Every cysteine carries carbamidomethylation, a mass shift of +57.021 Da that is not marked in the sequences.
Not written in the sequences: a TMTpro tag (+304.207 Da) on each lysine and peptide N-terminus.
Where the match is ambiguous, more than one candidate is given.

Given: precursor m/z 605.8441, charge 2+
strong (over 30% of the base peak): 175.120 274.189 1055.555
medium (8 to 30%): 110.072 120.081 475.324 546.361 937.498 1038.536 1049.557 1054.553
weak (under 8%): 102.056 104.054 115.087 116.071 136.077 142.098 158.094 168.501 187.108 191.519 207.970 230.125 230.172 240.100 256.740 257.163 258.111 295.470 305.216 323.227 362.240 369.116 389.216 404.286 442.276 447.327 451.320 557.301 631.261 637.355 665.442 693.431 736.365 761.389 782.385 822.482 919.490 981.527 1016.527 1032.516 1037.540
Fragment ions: y_1 +R = 175.120, y_2 +V = 274.189, y_3 +D = 389.216, y_6 +AFE = 736.365, b_1 +G = 362.240, b_2 +I = 475.324, b_3 +A = 546.361, b_4 +F = 693.431, b_5 +E = 822.482, b_6 +D = 937.498, y_1-NH3 = 158.094, y_2-NH3 = 257.163, b_6-H2O = 919.490, a_2 = 447.327, immonium E = 102.056, immonium F = 120.081, tag ion = 305.216
Ranking:
  GIAFEDVR: very high, 99%
Calculated monoisotopic mass: 1209.6678 Da | Share of listed intensity explained: 58% | Bond coverage: 7 of 7 | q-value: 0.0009 | From protein: Medium-chain specific acyl-CoA dehydrogenase, mitochondrial (Acadm, P45952) | Location: 249-256 | Organism: Mus musculus | Observed mass: 1209.674 Da

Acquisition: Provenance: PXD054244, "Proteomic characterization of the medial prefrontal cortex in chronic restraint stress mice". Organism(s): Mus musculus. Chronic restraint stress was used to model depression in mice, and proteins of the medial prefrontal cortex were compared between stressed and control mice by TMT-labelled quantitative proteomics. Differential proteins were analysed for functional enrichment, pointing to synaptic function, autophagy and Wnt2b/beta-catenin signalling. Conditions of this sample: material: medial prefrontal cortex. The digest was prepared with trypsin. Instrument = Orbitrap Fusion Lumos.